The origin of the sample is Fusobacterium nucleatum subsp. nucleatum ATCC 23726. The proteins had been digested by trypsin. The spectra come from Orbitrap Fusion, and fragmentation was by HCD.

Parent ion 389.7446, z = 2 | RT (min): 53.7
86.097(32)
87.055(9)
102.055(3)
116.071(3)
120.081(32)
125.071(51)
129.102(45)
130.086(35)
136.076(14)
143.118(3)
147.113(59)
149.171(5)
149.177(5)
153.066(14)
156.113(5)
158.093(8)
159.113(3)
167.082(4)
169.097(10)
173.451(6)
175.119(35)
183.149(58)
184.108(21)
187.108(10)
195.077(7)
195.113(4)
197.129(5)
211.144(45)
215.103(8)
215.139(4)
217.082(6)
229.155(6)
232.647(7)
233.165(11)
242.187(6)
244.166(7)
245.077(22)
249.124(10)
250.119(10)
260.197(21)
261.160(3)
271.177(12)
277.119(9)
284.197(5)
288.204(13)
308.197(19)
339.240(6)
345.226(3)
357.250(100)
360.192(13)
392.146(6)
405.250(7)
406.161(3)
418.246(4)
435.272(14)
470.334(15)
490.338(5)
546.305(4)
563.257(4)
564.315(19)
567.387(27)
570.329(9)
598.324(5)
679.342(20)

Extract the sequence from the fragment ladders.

A precursor at m/z 389.7446 with charge 2+ means a neutral mass of 777.475 Da.

y ladder (C-terminus first), start = water + proton (19.018):
y1 147.113: +128.095 = K
y2 260.197: +113.084 = L/I
y3 357.250: +97.053 = P
y4 470.334: +113.084 = L/I
y5 567.387: +97.053 = P
Delta mass, final y ion to intact peptide (MH+): 211.09 = perhaps N + P (order unknown)

Reading, N- to C-terminus: <gap 211.09>PLPLK (unresolved stretches are given as masses). L = Leu or Ile.

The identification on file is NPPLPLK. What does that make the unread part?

211.09 Da is NP, whose residues add up to 211.096.
Whole peptide: calculated 777.475 Da, measured 777.475.

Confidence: 99%
Peak identities:
* 86.097 = L/I immonium
* 87.055 = a1
* 129.102 = y1-H2O
* 130.086 = y1-NH3
* 147.113 = y1
* 184.108 = a2
* 195.077 = b2-NH3
* 242.187 = y2-H2O
* 260.197 = y2
* 284.197 = y5++
* 308.197 = int PPL
* 339.240 = y3-H2O
* 357.250 = y3
* 405.250 = int PPLP
* 470.334 = y4
* 567.387 = y5